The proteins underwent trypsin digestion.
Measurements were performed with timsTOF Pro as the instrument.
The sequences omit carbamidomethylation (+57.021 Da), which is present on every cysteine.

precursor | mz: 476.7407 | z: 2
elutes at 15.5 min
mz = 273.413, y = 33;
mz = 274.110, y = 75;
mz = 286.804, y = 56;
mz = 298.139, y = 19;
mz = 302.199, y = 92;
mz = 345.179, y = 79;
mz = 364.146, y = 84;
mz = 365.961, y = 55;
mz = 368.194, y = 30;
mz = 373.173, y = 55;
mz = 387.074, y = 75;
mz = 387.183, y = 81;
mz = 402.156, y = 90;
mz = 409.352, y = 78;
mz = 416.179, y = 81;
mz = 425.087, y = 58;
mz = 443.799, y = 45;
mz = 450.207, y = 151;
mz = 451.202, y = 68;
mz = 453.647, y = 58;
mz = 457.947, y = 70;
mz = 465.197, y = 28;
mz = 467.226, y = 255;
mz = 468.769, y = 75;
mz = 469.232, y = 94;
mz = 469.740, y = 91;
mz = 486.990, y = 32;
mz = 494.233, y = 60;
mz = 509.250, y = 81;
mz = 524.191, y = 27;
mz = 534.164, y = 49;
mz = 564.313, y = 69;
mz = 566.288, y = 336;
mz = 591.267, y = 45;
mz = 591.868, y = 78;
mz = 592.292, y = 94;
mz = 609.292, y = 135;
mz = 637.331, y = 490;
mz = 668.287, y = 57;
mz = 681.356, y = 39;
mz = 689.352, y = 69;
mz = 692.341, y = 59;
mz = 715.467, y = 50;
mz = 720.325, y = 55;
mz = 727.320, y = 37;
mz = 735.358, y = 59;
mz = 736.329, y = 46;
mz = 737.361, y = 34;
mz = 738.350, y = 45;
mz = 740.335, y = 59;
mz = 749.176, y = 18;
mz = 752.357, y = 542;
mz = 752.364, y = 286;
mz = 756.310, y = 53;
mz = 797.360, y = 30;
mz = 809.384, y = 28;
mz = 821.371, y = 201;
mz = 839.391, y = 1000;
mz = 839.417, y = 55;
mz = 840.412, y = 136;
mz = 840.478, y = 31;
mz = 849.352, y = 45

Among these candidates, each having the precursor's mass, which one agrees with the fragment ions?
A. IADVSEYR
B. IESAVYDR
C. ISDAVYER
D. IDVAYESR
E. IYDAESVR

Answer C: ISDAVYER.

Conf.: 99%
Assigned peaks: 298.14 (b3-H2O) | 373.17 (internal SDAV) | 387.18 (b4) | 467.23 (y3) | 566.29 (y4) | 637.33 (y5) | 752.36 (y6) | 821.37 (y7-H2O) | 839.39 (y7)